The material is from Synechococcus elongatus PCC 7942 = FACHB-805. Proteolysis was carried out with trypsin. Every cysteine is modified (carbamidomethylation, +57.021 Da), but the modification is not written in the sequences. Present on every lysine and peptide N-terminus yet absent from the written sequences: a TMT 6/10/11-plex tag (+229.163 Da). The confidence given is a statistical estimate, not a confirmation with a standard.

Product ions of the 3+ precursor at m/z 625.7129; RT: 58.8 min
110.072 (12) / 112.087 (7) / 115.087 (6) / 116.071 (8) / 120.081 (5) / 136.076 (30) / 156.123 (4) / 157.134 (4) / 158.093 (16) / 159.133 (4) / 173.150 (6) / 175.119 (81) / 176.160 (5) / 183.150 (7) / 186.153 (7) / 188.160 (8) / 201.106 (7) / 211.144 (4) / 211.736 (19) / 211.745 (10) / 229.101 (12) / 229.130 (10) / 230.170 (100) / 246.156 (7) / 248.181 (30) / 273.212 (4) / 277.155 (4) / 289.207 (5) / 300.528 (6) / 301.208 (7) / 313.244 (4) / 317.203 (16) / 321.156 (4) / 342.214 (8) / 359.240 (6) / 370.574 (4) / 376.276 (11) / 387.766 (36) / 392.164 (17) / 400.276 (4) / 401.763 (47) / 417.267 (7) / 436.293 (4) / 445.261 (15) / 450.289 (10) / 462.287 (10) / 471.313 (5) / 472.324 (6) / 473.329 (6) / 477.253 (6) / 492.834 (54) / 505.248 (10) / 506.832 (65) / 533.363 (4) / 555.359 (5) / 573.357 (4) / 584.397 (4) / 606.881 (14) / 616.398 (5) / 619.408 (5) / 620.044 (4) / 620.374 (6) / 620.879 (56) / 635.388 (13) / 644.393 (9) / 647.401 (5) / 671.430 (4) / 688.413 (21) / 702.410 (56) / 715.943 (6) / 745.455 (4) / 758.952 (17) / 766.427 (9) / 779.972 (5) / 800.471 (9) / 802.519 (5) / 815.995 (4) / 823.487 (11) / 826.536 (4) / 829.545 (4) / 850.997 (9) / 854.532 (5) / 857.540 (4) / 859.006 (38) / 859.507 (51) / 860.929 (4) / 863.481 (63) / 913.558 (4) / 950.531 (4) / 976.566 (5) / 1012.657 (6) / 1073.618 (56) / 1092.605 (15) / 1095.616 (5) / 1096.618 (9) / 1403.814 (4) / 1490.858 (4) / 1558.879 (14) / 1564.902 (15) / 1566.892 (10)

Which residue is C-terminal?
Arginine (R).

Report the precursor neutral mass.
Result 1874.117 Da; calc: (m/z − 1.00728) × 3.

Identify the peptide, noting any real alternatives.
SQKPLPMYILAR
Estimated probability: 0.99

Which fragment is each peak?
112.087 immonium R-NH3 | 136.076 immonium Y | 158.093 y1-NH3 | 175.119 y1 | 183.150 int. PL-CO | 201.106 int. PM-CO | 211.144 int. PL | 229.101 int. PM | 229.130 y2-NH3 | 230.170 tag ion | 246.156 y2 | 277.155 int. YI | 289.207 a1 | 317.203 b1 | 342.214 y3-NH3 | 359.240 y3 | 392.164 int. PMY | 401.763 b3++ | 417.267 a2 | 445.261 b2 | 450.289 b4++ | 472.324 y4 | 505.248 int. LPMY | 506.832 b5++ | 555.359 b6++ | 620.044 prec-NH3+++ | 620.374 prec-NH3+++ M+1 | 620.879 b7++ | 635.388 y5 | 702.410 b8++ | 715.943 y10++ | 758.952 b9++ | 766.427 y6 | 779.972 y11++ | 802.519 b3 | 863.481 y7 | 976.566 y8 | 1012.657 b5 | 1073.618 y9 | 1403.814 b8

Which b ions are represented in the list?
b1, b2, b3, b4, b5, b6, b7, b8 and b9.

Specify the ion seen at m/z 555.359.
m/z 555.359 is b6++: the first 6 residues (SQKPLP), charge 2+.